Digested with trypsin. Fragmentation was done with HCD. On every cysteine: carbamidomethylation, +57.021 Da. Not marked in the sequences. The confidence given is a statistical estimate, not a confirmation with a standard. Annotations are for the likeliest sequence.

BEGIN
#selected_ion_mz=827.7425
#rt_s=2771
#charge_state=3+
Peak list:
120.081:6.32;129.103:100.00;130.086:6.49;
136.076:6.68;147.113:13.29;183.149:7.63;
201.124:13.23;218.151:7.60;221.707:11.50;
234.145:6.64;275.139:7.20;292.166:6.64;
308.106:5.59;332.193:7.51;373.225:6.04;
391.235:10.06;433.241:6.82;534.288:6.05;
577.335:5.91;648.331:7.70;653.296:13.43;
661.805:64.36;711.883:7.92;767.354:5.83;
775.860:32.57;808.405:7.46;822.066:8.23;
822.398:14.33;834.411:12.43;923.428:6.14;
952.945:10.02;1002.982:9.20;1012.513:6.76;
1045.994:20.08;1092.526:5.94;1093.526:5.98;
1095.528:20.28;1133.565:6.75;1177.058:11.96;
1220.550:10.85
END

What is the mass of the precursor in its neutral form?
In daltons, 2480.206, from (m/z − 1.00728) × 3.

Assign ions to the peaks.
y1 147.11
y2 218.15
y3 332.19
y4 433.24
y5 534.29
y6 648.33
y7 834.41
y10 1220.55
y14++ 808.41
y16++ 952.95
y18++ 1045.99
y19++ 1095.53
y20++ 1177.06
b2 292.17
b3 391.24
b5 577.34
b8 923.43
b10 1133.57
y1-H2O 129.10
y1-NH3 130.09
y2-NH3 201.12
b2-NH3 275.14
b3-H2O 373.23
p-NH3+++ 822.07
immonium Y 136.08
p-NH3+++ isotope 822.40

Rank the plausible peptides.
{"KYVSVCEGPLKEQEWNTTNAK": "almost certain"}

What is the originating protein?
RAB7A-interacting MON1-CCZ1 complex subunit 1 (RIMOC1, A6NDU8), residues 263 to 283.